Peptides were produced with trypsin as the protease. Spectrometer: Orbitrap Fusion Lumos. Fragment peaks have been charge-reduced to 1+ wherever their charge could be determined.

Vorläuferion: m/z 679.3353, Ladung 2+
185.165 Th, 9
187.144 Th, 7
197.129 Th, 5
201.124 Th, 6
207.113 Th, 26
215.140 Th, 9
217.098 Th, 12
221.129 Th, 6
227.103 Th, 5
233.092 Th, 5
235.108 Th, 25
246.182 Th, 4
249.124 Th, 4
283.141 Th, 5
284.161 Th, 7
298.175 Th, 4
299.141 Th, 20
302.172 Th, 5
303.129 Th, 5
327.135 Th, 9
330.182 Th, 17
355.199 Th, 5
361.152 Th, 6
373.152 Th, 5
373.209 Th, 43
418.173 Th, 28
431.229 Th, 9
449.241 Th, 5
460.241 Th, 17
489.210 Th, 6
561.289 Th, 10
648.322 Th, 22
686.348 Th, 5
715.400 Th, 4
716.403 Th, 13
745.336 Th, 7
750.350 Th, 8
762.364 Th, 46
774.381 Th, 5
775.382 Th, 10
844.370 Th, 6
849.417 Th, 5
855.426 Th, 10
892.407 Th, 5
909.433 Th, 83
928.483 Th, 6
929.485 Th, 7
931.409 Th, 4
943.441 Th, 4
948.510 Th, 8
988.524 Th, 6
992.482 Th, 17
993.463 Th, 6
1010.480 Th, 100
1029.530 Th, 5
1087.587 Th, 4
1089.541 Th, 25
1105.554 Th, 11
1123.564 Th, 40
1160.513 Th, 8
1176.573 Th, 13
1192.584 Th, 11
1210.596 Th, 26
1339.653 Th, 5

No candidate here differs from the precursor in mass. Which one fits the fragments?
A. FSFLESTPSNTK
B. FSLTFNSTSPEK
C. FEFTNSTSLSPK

Candidate B, FSLTFNSTSPEK.

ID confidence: confident, 99%
Ions assigned: LT-CO internal 187.14, LT-H2O internal 197.13, SL internal 201.12, a(2) 207.11, LT internal 215.14, b(2)-H2O 217.10, TF-CO internal 221.13, PE internal 227.10, b(2) 235.11, TF internal 249.12, SLT-H2O internal 284.16, SLT internal 302.17, NST internal 303.13, b(3)-H2O 330.18, y(3)-H2O 355.20, y(3) 373.21, b(4)-H2O 431.23, b(4) 449.24, y(4) 460.24, y(5) 561.29, y(6) 648.32, y(7)-NH3 745.34, y(7) 762.36, y(8)-NH3 892.41, y(8) 909.43, y(9)-NH3 993.46, y(9) 1010.48, y(10)-H2O 1105.55, y(10) 1123.56, y(11)-H2O 1192.58, y(11) 1210.60